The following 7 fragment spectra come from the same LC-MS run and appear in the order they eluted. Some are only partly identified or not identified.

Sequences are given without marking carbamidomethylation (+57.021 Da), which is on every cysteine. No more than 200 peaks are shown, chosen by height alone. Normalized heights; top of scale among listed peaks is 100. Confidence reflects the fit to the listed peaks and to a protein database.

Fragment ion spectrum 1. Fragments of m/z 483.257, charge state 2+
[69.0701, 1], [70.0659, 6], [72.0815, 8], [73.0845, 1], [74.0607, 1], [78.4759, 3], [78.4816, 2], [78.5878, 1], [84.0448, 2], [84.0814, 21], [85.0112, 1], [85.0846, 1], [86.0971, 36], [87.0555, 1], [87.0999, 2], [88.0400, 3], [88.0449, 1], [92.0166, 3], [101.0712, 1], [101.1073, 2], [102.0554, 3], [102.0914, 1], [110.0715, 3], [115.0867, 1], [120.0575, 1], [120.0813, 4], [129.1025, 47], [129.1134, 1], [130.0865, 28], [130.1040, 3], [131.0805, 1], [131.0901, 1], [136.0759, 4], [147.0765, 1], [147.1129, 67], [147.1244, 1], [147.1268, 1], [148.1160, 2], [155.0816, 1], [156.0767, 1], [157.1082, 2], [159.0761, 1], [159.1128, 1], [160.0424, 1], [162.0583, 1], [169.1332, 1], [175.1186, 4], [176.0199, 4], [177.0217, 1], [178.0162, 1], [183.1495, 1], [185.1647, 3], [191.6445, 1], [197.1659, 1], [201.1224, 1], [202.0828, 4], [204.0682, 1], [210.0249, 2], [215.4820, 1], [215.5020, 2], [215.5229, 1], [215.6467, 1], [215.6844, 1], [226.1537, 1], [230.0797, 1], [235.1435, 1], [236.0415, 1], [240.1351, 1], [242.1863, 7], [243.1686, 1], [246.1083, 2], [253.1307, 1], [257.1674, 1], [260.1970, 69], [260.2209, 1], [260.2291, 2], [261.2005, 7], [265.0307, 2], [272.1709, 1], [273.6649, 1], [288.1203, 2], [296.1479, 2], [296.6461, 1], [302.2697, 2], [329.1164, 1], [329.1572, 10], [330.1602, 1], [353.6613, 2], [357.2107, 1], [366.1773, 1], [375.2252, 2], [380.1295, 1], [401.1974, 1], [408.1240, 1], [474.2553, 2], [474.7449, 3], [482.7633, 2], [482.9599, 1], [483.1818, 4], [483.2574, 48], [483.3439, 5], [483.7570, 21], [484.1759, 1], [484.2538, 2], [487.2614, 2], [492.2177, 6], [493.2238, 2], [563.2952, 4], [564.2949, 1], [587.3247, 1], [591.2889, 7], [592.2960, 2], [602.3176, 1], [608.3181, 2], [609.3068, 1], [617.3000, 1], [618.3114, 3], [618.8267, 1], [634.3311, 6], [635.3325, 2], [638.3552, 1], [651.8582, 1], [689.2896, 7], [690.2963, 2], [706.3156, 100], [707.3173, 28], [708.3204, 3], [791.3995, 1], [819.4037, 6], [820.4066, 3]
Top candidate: RGDYVDIK
Posterior probability: 75%
Assigned peaks:
immonium V: 72.0815
immonium V+i: 73.0845
immonium K-NH3: 84.0814
immonium K-NH3+i: 85.0846
immonium L/I: 86.0971
immonium L/I+i: 87.0999
immonium D: 88.0400
immonium K: 101.1073
y1-H2O: 129.1025
a1: 129.1134
y1-NH3: 130.0865
y1-H2O+i: 130.1040
y1-NH3+i: 131.0901
immonium Y: 136.0759
y1: 147.1129
y1+i: 148.1160
y2-H2O: 242.1863
y2-NH3: 243.1686
y2: 260.1970
y2+i: 261.2005
b5^2: 296.1479
b3: 329.1572
b3+i: 330.1602
b6^2: 353.6613
y3-H2O: 357.2107
y3: 375.2252
b7-H2O^2: 401.1974
precursor-H2O^2: 474.2553
precursor-NH3^2: 474.7449
precursor^2: 483.2574
precursor^2+i: 483.7570
precursor^2+2i: 484.2538
b4: 492.2177
b4+i: 493.2238
a5: 563.2952
a5+i: 564.2949
b5: 591.2889
b5+i: 592.2960
b6-NH3: 689.2896
b6-NH3+i: 690.2963
b6: 706.3156
b6+i: 707.3173
b6+2i: 708.3204
y7-H2O: 791.3995
b7: 819.4037
b7+i: 820.4066

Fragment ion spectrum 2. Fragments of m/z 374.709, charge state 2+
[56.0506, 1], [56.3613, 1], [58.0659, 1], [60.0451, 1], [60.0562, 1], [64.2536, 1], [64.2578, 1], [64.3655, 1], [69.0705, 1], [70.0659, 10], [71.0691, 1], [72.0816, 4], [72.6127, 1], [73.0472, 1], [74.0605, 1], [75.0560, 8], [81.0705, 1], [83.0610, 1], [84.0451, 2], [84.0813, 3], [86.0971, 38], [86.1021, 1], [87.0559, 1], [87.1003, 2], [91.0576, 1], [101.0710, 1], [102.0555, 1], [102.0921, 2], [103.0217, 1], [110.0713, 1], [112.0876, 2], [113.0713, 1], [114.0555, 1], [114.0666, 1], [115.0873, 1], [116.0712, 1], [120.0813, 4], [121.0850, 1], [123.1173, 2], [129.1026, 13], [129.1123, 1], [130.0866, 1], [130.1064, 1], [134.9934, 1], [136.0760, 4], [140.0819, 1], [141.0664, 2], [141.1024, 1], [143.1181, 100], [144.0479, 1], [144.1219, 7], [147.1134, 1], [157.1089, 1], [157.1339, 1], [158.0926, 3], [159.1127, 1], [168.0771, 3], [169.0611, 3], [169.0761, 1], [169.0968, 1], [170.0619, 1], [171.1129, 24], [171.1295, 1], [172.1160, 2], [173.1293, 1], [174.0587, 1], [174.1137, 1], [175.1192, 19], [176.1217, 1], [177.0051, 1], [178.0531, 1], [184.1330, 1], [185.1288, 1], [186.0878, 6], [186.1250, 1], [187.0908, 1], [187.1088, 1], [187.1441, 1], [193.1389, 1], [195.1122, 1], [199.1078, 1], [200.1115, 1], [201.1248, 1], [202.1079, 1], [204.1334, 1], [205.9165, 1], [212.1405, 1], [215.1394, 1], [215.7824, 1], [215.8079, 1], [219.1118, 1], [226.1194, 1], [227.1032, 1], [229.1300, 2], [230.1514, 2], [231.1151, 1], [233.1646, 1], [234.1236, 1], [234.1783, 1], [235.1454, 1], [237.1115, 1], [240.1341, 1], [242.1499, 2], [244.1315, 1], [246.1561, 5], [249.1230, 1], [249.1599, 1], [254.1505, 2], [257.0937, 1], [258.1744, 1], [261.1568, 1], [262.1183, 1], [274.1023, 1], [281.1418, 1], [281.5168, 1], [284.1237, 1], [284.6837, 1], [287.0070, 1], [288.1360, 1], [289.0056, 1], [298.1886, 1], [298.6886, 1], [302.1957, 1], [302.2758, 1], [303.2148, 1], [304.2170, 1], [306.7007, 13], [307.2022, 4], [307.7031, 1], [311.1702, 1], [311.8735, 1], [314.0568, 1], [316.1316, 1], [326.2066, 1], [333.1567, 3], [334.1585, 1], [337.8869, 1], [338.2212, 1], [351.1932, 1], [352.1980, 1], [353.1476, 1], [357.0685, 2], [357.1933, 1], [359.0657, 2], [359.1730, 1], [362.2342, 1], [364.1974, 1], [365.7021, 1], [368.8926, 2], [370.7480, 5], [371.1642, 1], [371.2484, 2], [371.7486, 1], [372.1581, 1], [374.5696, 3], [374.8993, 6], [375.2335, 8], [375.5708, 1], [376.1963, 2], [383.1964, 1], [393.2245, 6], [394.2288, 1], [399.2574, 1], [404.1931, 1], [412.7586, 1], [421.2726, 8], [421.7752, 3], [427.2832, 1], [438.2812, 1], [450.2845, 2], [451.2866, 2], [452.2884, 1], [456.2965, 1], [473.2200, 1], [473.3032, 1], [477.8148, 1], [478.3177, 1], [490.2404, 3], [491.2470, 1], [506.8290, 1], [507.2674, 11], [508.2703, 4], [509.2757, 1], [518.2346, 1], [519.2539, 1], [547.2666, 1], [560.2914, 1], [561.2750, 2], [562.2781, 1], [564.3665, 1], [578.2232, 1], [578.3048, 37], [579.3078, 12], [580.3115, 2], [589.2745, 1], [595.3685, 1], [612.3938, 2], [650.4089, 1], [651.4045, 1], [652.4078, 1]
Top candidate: GIANFAR
Posterior probability: 80%
Assigned peaks:
immonium L/I: 86.0971
immonium N: 87.0559
immonium L/I+i: 87.1003
immonium R-NH3: 112.0876
immonium F: 120.0813
immonium F+i: 121.0850
immonium R: 129.1123
a2: 143.1181
a2+i: 144.1219
y1-H2O: 157.1089
internal IA-CO: 157.1339
y1-NH3: 158.0926
b2: 171.1129
b2+i: 172.1160
y1: 175.1192
y1+i: 176.1217
internal IA: 185.1288
internal AN: 186.0878
internal AN+i: 187.0908
internal FA: 219.1118
y2-NH3: 229.1300
internal NF-CO: 234.1236
b3: 242.1499
y2: 246.1561
internal NF: 262.1183
y5-NH3^2: 281.1418
internal ANF: 333.1567
internal ANF+i: 334.1585
precursor-H2O^2: 365.7021
y3: 393.2245
y3+i: 394.2288
internal ANFA: 404.1931
y4-NH3: 490.2404
y4-NH3+i: 491.2470
y4: 507.2674
y4+i: 508.2703
y4+2i: 509.2757
y5-NH3: 561.2750
y5-NH3+i: 562.2781
y5: 578.3048
y5+i: 579.3078
y5+2i: 580.3115

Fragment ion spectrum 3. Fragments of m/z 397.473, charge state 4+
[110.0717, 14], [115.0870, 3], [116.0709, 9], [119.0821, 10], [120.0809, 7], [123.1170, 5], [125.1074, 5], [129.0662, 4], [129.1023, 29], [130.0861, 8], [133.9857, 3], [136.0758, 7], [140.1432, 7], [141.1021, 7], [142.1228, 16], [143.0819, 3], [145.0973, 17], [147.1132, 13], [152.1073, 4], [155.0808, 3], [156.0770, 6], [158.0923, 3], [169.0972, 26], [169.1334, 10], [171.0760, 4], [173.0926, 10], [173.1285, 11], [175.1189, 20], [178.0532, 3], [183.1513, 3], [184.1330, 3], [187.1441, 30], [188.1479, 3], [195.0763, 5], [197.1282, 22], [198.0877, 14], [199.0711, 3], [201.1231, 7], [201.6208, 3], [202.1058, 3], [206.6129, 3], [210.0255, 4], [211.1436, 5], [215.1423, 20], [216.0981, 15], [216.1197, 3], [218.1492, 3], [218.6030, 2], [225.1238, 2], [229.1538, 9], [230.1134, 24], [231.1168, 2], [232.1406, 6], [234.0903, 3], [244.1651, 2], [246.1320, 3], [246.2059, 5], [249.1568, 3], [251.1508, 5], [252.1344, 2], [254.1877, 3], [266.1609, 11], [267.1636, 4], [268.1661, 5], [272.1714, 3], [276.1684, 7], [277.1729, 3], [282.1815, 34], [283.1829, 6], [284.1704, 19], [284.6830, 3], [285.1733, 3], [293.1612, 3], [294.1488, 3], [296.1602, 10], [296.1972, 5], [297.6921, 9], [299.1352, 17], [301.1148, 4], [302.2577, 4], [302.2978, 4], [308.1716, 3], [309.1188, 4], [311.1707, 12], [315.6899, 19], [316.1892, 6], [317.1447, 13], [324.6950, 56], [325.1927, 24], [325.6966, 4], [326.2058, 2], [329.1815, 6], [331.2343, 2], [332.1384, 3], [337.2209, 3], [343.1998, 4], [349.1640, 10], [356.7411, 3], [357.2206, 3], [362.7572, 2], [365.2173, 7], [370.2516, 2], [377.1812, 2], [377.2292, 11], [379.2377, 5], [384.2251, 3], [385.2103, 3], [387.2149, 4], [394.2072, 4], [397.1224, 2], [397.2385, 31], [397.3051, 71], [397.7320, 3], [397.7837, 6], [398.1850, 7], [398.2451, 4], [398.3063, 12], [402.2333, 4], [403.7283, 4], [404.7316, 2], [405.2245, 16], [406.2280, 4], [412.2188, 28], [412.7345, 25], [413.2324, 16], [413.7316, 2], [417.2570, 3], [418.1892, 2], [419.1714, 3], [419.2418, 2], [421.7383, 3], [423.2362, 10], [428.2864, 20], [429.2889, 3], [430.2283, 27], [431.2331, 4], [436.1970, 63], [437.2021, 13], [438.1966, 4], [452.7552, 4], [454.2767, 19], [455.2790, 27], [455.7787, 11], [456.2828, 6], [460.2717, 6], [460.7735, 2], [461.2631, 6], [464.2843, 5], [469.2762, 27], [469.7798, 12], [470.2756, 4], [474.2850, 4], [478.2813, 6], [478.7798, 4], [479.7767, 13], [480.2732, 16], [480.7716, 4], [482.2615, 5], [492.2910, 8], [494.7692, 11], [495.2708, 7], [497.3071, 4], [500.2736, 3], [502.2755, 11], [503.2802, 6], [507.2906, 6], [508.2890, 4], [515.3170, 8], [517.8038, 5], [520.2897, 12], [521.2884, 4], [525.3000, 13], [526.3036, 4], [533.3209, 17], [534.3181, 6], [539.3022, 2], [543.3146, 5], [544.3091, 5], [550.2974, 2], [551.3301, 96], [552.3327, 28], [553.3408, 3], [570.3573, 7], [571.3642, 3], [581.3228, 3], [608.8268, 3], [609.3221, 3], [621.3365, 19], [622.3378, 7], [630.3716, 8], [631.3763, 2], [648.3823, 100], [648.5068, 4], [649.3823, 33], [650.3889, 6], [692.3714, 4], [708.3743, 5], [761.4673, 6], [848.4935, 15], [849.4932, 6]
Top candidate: ELKEVSRLPVSCR[Methyl]
Posterior probability: 40%
Assigned peaks:
y3^2: 218.6030
b2-H2O: 225.1238
y2-NH3: 332.1384
y2: 349.1640
b7-H2O^2: 412.7345
b7-H2O^2+i: 413.2324
b7-H2O^2+2i: 413.7316
y3-H2O: 418.1892
y3-NH3: 419.1714
b7^2: 421.7383
y3: 436.1970
y3+i: 437.2021
b8-H2O^2: 469.2762
b8-H2O^2+i: 469.7798
b8^2: 478.2813
b8^2+i: 478.7798
b4-H2O: 482.2615
y8^2: 494.7692
y8^2+i: 495.2708
b4: 500.2736
b9-H2O^2: 517.8038
y9^2: 544.3091
b5-H2O: 581.3228
y10^2: 608.8268
Probably co-isolated: LTQSLPPGLHK/3 at m/z 397.57, with y1 147.1132, y2 284.1704, b3 343.1998, b4 430.2283, y4 454.2767, b5 543.3146, y5 551.3301, y6 648.3823, y7 761.4673, y8 848.4935

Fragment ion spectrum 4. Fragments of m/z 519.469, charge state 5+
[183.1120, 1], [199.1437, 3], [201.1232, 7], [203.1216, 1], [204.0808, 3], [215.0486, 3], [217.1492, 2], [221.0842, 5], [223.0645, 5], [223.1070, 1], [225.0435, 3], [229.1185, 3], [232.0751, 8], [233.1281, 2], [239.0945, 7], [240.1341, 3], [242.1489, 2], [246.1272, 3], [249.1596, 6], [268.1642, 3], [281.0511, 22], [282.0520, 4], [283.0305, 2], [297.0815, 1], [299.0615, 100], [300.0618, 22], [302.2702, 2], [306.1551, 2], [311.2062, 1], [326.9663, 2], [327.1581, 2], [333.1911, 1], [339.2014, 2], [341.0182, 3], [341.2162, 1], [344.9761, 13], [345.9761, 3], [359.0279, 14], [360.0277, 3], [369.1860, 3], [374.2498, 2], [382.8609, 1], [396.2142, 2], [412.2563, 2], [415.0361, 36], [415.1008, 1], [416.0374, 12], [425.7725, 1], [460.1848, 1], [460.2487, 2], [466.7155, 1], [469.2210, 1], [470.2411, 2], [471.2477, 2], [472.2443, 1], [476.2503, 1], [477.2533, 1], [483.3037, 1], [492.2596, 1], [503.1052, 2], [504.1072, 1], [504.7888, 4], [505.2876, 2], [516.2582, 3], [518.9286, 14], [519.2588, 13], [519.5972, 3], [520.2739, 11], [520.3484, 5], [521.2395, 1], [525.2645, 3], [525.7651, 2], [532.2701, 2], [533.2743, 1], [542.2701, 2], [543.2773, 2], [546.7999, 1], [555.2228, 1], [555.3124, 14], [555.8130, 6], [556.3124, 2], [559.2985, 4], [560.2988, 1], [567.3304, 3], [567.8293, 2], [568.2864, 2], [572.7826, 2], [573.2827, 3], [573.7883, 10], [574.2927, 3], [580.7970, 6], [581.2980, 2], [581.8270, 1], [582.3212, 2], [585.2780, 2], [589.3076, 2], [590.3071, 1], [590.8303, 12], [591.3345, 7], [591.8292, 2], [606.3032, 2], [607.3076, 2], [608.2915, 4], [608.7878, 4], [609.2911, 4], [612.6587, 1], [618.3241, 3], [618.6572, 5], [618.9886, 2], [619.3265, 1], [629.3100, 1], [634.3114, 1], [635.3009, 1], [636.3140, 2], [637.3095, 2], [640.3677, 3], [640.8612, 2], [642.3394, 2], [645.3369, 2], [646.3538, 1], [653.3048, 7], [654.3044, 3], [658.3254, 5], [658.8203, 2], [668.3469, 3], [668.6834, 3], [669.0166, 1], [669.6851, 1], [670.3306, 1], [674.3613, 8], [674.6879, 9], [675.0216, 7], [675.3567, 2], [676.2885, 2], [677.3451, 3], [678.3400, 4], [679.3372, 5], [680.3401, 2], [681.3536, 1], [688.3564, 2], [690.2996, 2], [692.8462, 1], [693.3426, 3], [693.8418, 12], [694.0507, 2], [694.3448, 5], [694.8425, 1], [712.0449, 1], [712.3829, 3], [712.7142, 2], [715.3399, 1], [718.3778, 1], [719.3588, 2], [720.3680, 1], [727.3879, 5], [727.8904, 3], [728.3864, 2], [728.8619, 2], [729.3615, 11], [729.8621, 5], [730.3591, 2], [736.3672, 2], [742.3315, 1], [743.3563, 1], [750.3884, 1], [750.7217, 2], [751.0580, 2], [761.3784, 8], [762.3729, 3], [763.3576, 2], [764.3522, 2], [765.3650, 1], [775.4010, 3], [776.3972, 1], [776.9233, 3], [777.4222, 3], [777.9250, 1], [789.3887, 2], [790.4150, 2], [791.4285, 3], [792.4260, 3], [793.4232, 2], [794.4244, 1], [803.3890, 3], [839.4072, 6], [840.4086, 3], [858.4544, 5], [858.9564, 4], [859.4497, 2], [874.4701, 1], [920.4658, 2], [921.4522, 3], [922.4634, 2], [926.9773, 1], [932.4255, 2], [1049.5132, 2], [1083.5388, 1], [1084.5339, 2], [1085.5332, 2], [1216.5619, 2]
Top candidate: ACIDIPAHYVCVATGSR[Methyl]PNRPPK
Posterior probability: 45%
Other possibilities: ACIDIPAHYVCVATGSRPNR[Methyl]PPK (40%)
Species: Ectocarpus siliculosus
Assigned peaks (first sequence):
a2: 204.0808
b2: 232.0751
y3: 341.2162
b4: 460.1848
b9^2: 521.2395
y16^3: 618.3241
y16^3+i: 618.6572
y16^3+2i: 618.9886
y16^3+3i: 619.3265
b17^3: 629.3100
y18^3: 674.3613
y19^3: 712.0449
y19^3+i: 712.3829
y19^3+2i: 712.7142
y13-H2O^2: 718.3778
y13^2: 727.3879
y13^2+i: 727.8904
y13^2+2i: 728.3864
y20^3: 750.3884
y20^3+i: 750.7217
y20^3+2i: 751.0580
y14^2: 776.9233
y14^2+i: 777.4222
y14^2+2i: 777.9250
y15^2: 858.4544
y15^2+i: 858.9564
y16^2: 926.9773

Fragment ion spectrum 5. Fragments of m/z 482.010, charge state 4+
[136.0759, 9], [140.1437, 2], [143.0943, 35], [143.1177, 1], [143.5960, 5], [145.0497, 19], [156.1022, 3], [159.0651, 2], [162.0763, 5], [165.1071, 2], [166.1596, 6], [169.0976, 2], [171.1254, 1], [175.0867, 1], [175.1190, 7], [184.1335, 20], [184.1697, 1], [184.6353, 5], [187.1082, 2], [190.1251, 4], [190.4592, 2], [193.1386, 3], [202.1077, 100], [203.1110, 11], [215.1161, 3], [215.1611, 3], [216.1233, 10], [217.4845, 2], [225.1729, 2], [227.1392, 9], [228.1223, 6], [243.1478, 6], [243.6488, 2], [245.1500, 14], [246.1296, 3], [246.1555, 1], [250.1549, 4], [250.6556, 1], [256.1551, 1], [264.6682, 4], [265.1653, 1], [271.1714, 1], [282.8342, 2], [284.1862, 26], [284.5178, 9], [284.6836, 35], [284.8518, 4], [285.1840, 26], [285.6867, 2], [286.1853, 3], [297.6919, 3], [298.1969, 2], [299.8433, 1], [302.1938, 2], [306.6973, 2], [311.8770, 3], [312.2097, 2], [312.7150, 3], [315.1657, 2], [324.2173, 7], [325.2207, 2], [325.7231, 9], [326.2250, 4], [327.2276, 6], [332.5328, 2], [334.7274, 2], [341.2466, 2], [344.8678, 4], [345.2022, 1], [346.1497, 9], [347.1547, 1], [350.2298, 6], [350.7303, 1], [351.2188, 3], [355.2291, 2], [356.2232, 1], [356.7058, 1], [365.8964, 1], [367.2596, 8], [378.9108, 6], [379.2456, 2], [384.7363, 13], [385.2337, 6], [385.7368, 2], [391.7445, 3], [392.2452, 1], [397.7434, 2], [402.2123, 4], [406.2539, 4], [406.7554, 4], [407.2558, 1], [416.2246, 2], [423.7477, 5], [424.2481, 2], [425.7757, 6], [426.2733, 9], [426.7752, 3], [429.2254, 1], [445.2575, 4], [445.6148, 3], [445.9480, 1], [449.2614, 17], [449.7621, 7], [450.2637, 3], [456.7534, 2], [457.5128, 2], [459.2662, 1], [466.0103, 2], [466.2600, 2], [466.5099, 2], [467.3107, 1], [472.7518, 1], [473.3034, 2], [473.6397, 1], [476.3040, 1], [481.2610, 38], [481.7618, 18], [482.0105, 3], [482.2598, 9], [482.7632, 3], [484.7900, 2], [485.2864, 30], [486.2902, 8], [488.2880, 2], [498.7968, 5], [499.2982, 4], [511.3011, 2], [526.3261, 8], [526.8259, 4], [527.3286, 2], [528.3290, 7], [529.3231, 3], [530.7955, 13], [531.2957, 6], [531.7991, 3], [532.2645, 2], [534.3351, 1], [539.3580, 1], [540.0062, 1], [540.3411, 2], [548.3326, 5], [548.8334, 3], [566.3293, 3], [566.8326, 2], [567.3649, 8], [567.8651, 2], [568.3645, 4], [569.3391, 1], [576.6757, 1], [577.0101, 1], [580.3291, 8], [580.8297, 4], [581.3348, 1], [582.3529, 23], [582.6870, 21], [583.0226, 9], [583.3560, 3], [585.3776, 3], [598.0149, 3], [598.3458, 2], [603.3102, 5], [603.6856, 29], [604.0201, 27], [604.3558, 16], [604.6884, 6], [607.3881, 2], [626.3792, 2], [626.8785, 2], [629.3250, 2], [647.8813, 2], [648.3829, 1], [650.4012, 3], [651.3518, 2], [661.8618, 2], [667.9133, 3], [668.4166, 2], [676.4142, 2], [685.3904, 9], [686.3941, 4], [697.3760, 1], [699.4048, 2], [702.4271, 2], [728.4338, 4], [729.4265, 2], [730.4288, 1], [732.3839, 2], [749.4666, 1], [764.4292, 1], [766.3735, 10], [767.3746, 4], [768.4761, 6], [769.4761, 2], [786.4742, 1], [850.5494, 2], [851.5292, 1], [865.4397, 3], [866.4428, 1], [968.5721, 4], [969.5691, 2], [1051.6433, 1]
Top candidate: none found

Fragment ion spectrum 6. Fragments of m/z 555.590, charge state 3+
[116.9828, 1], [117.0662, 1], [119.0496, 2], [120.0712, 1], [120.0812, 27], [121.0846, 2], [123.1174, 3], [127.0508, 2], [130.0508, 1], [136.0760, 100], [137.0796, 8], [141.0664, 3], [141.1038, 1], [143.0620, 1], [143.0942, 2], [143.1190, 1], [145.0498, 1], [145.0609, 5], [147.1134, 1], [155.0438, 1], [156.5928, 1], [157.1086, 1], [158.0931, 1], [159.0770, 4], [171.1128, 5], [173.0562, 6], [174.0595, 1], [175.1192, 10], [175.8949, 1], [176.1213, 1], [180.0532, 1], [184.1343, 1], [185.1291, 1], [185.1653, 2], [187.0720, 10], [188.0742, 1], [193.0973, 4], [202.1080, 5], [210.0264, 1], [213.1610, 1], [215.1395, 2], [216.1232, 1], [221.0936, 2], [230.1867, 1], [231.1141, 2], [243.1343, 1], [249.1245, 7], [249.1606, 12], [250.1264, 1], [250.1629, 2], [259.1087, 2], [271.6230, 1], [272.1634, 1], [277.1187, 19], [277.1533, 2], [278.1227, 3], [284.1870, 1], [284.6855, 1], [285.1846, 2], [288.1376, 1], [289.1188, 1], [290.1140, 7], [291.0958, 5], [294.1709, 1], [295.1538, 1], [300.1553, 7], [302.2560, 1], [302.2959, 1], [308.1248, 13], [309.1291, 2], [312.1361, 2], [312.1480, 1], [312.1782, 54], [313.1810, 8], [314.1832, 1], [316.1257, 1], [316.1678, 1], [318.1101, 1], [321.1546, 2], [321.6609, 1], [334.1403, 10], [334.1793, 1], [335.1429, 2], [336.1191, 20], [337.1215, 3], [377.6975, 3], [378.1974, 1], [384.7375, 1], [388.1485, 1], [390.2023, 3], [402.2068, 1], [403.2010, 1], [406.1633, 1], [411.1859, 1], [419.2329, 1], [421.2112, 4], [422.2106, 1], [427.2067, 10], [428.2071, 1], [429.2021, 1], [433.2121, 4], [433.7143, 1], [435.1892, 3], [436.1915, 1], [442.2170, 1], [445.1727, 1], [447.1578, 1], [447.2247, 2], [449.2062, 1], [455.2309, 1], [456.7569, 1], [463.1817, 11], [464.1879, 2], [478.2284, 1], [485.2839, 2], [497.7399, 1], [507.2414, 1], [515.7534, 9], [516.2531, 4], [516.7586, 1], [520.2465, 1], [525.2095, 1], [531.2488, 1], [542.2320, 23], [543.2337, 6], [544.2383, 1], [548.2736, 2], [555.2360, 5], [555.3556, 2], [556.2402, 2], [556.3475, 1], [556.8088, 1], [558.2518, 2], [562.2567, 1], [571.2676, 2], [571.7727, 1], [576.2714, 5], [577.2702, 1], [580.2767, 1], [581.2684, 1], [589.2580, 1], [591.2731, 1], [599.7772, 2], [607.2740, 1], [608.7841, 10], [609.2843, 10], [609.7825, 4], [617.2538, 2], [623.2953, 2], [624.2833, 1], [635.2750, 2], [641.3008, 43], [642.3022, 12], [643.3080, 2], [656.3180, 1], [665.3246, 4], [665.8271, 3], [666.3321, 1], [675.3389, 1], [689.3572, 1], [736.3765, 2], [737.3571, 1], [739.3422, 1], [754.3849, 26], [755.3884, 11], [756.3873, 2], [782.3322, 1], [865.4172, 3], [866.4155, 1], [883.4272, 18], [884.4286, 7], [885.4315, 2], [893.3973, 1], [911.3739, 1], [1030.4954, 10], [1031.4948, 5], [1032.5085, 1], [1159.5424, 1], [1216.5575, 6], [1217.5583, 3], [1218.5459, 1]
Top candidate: none found

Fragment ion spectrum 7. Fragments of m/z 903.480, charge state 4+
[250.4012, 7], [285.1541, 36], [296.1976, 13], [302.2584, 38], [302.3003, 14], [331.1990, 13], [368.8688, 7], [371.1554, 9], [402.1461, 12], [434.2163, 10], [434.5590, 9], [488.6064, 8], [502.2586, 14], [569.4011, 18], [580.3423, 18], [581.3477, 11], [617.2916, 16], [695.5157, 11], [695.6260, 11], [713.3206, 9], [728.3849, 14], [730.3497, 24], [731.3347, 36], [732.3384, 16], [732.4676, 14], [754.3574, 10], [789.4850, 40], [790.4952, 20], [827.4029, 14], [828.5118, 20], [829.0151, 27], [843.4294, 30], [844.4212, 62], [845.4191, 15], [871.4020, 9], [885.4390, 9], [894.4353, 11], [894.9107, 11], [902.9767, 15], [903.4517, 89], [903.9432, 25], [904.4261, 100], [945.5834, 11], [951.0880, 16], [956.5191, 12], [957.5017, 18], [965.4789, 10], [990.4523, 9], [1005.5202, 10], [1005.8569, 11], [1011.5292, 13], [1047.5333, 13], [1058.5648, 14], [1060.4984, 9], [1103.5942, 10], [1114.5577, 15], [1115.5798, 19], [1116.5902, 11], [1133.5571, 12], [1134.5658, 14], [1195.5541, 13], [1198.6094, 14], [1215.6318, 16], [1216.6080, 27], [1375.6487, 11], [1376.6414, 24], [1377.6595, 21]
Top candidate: QGVPVVPGTDGPVTTIEEARDFIEGTGVGYPVIIK
Posterior probability: 60%
Assigned peaks:
b3: 285.1541
y5: 569.4011
b6: 580.3423
b6+i: 581.3477
y6: 732.4676
y7: 789.4850
y7+i: 790.4952
y9: 945.5834
y20^2: 1103.5942
b22^2: 1133.5571

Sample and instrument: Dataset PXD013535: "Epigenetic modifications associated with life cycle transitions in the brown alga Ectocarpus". The sample material stems from Ectocarpus siliculosus. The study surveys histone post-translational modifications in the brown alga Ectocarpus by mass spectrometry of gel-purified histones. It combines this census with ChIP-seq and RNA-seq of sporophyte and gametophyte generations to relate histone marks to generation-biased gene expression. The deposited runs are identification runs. The sample: strain: Ec32; material: histones from isolated nuclei; extract: acid-extracted histones, SDS-PAGE gel band, protease digest. Digestion protease: trypsin. Mass spectrometer: Q Exactive HF-X. Fragmentation method: HCD.